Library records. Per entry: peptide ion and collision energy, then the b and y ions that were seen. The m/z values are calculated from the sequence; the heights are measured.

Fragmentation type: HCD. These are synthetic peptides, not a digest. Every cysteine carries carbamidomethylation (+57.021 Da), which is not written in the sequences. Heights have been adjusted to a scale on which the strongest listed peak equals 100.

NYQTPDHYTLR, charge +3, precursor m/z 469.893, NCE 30
- 451.230 (100) (y7 2+)
- 501.754 (75) (y8 2+)
- 901.453 (75) (y7)
- 552.314 (48) (y4)
- 689.373 (46) (y5)
- 345.190 (38) (y5 2+)
- 175.119 (37) (y1)
- 389.251 (34) (y3)
- 804.400 (21) (y6)
- 278.114 (15) (b2)
- 402.704 (13) (y6 2+)
- 406.172 (9) (b3)
- 647.315 (9) (y10 2+)
- 1002.500 (7) (y8)
- 288.203 (5) (y2)
- 565.783 (3) (y9 2+)

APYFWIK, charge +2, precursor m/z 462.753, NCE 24
- 427.234 (100) (y6 2+)
- 756.408 (31) (y5)
- 593.345 (12) (y4)
- 169.097 (11) (b2)
- 853.461 (9) (y6)
- 147.113 (5) (y1)
- 378.708 (4) (y5 2+)
- 446.276 (4) (y3)
- 260.197 (2) (y2)
- 332.160 (2) (b3)
- 665.308 (1) (b5)
- 778.392 (1) (b6)

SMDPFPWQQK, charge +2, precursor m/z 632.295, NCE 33
- 686.362 (100) (y5)
- 930.483 (44) (y7)
- 147.113 (19) (y1)
- 219.080 (19) (b2)
- 833.430 (17) (y6)
- 334.107 (16) (b3)
- 589.309 (10) (y4)
- 1045.510 (10) (y8)
- 343.685 (9) (y5 2+)
- 403.230 (9) (y3)
- 465.745 (8) (y7 2+)
- 275.171 (7) (y2)
- 417.219 (4) (y6 2+)
- 431.159 (4) (b4)

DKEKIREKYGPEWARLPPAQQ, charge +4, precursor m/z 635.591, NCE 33
- 147.076 (100) (y1)
- 755.743 (85) (b19 3+)
- 699.713 (60) (b17 3+)
- 667.362 (51) (b16 3+)
- 629.667 (46) (b15 3+)
- 732.064 (32) (b18 3+)
- 798.429 (27) (b20 3+)
- 1133.111 (23) (b19 2+)
- 624.341 (19) (b10 2+)
- 737.388 (12) (b12 2+)
- 595.830 (11) (b9 2+)
- 244.129 (10) (b2)
- 723.064 (10) (y18 3+)
- 501.267 (9) (b4)
- 514.298 (9) (b8 2+)
- 540.278 (9) (y5)
- 373.172 (8) (b3)
- 1000.539 (7) (b16 2+)
- 830.428 (6) (b13 2+)
- 943.997 (6) (b15 2+)
- 1027.589 (5) (b8)
- 275.135 (4) (y2)
- 672.867 (4) (b11 2+)
- 680.366 (4) (y17 3+)
- 865.947 (4) (b14 2+)
- 443.225 (3) (y4)
- 450.251 (3) (b7 2+)
- 899.495 (3) (b7)

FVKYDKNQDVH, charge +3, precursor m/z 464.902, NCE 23
- 573.781 (100) (y9 2+)
- 569.780 (50) (b9 2+)
- 255.145 (43) (y2)
- 156.077 (29) (y1)
- 509.733 (29) (y8 2+)
- 247.144 (21) (b2)
- 623.315 (14) (y10 2+)

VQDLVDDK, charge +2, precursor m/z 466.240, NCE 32
- 704.346 (100) (y6)
- 262.140 (74) (y2)
- 377.167 (62) (y3)
- 228.134 (36) (b2)
- 476.235 (32) (y4)
- 589.319 (27) (y5)
- 832.405 (21) (y7)
- 343.161 (18) (b3)
- 147.113 (16) (y1)
- 456.245 (4) (b4)
- 416.706 (3) (y7 2+)
- 295.163 (2) (y5 2+)